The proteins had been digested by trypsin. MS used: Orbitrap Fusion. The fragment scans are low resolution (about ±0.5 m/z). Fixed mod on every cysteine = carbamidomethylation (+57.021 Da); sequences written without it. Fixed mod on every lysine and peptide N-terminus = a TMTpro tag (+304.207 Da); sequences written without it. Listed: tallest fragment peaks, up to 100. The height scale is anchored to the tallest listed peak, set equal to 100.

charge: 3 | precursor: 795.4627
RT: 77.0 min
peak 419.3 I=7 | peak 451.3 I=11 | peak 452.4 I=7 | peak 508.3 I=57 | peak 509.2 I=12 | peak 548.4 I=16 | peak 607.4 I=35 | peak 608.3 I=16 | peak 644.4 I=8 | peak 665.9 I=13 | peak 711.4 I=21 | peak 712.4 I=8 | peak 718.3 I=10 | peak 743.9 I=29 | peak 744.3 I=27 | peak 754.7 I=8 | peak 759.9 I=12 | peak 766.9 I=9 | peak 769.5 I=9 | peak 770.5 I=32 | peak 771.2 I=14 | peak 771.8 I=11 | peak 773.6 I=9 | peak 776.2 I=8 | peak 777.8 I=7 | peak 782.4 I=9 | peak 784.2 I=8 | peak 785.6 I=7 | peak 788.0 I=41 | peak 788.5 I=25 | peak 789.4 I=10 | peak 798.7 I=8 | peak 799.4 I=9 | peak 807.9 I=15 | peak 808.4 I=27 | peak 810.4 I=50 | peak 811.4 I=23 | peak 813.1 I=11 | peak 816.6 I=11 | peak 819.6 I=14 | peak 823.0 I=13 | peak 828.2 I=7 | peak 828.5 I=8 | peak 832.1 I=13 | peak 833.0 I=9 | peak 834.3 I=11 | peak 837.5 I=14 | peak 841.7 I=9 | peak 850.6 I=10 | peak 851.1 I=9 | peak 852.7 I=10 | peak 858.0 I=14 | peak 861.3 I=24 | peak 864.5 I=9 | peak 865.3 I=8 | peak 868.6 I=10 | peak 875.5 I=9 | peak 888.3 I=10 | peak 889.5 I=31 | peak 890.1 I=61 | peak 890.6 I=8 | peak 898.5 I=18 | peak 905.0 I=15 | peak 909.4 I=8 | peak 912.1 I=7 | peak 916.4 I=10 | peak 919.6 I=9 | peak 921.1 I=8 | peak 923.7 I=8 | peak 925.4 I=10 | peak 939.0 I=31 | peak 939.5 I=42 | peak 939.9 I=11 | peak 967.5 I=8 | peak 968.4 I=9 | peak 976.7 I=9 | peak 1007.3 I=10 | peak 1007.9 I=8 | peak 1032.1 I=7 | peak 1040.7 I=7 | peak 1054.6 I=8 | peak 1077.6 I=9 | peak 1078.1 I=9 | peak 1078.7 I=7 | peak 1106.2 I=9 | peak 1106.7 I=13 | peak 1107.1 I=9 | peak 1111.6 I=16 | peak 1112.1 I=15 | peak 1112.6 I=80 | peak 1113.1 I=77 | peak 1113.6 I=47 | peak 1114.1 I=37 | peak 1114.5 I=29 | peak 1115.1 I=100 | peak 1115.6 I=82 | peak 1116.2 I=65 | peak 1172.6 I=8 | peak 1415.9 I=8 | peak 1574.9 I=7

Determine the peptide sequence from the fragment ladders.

The 3+ precursor at m/z 795.4627 corresponds to a neutral mass of 2383.366 Da.

The y ladder begins at 19.018 (water plus a proton) and is read from the C-terminus:
y1 451.3: +432.3 = K(+304.21)
y2 508.3: +57.0 = G
y3 607.4: +99.1 = V
y4 770.5: +163.1 = Y
y5 898.5: +128.0 = Q
y ion 1574.9: +676.4 = an unresolved gap
Whole peptide (MH+) minus the last y ion: 809.5 = an unresolved gap

The b series goes from the N-terminus, and its starting value is a proton (1.007):
b1 419.3: +418.3 = N with the terminal +304.21
b2 548.4: +129.1 = E
b3 711.4: +163.0 = Y
b4 810.4: +99.0 = V
b6 1054.6: +244.2 = a gap consistent with D + E, or F + P, or L/I + M, or M(+15.99) + P

Given the precursor mass, the b ion at 1054.6 and the y ion at 898.5 break bonds that are 432.3 apart: K(+304.21)

Together the steps give NEYV[244.2 Da]KQYVGK, with each open stretch written as its mass.

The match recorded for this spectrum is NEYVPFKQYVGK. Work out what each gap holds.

244.2 Da is PF, whose residues add up to 244.121.
The whole peptide comes to 2383.372 Da, against 2383.366 measured.

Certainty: 99%
Labelled peaks: b1 419.3, y1 451.3, y2 508.3, y2 isotope 509.2, b2 548.4, y3 607.4, y3 isotope 608.3, y6^2 665.9, b3 711.4, b3 isotope 712.4, b7^2 743.9, y4 770.5, a4 782.4, y8^2 788.0, b8^2 807.9, b4 810.4, b4 isotope 811.4, y9-18^2 828.5, y9^2 837.5, b9^2 or b5-18 889.5, y5 898.5, b10^2 939.5, b11^2 967.5, b6 1054.6, y8 1574.9